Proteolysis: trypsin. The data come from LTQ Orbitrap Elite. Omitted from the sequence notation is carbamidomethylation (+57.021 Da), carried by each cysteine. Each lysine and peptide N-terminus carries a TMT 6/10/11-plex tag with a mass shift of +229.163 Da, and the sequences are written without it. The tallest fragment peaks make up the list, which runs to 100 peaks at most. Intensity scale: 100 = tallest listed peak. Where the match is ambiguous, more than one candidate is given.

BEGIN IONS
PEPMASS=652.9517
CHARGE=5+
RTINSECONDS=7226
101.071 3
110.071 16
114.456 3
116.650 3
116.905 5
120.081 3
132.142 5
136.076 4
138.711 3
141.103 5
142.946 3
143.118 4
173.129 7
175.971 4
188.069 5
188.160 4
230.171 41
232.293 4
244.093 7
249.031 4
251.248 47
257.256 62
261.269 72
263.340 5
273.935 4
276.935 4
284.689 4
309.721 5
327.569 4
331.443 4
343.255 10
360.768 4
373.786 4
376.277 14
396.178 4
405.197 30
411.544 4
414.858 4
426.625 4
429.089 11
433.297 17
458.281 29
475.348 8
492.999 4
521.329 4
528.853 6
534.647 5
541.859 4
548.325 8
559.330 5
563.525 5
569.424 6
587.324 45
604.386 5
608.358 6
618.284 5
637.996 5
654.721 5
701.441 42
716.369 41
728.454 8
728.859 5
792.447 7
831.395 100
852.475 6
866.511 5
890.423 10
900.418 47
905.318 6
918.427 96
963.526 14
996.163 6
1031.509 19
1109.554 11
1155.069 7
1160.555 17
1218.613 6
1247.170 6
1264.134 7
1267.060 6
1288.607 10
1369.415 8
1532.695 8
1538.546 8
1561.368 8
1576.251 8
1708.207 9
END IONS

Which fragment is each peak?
{"immonium Q": 101.071, "immonium H": 110.071, "whole tag": 230.171, "b1": 343.255, "y1": 376.277, "y2": 433.297, "b2": 458.281, "y3": 548.325, "a3": 559.330, "b3": 587.324, "b4": 716.369, "EQLK internal": 728.454, "b5": 831.395, "b6-H2O": 900.418, "b6": 918.427, "b7": 1031.509, "b8": 1160.555, "b9": 1288.607}

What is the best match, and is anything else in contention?
LDEEDSLEQLKEHDTDKDGK
ID confidence: 0.99

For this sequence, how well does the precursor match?
Theoretical m/z = 652.9519, thus error = -0.3 ppm.

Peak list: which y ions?
y1, y2 and y3.

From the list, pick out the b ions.
b1, b2, b3, b4, b5, b6, b7, b8 and b9.